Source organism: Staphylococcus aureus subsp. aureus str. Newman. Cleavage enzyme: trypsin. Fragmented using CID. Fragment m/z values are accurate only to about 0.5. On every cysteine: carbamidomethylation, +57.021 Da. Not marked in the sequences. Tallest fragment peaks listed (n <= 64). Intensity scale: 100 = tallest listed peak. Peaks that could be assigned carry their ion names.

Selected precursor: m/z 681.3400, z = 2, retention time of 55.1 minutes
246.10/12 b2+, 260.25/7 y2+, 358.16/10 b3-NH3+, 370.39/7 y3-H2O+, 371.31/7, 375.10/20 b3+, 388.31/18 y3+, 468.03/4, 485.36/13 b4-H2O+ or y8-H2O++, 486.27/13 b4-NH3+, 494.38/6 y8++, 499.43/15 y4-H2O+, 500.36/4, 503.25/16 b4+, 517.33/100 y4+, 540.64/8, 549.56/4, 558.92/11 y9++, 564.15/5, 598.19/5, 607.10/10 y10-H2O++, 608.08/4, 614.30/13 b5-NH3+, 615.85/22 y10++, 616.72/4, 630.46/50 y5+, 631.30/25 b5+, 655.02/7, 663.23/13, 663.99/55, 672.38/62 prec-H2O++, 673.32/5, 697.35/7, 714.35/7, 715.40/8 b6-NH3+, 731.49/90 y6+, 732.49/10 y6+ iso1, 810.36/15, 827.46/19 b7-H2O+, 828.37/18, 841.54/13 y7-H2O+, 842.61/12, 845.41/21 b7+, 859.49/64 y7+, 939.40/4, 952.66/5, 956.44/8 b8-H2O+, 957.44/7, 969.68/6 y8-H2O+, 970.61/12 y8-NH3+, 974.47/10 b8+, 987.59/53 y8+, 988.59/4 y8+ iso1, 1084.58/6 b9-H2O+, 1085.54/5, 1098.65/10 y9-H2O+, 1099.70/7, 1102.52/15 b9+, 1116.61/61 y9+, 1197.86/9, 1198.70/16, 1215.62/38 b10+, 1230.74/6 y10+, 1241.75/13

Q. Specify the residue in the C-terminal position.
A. That is lysine (K).

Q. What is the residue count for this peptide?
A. The peptide has 11 residues.

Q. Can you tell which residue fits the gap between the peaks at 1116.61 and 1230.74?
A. Gap 114.13: asparagine (N), residue mass 114.04.

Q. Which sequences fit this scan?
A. MNEQQTIEQIK [firm, 99%]

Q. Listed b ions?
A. b2, b3, b4, b5, b7, b8, b9 and b10.

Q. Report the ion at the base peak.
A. The peak at m/z 517.33 is assigned to y4+, which represents the last 4 residues (EQIK), charge 1+.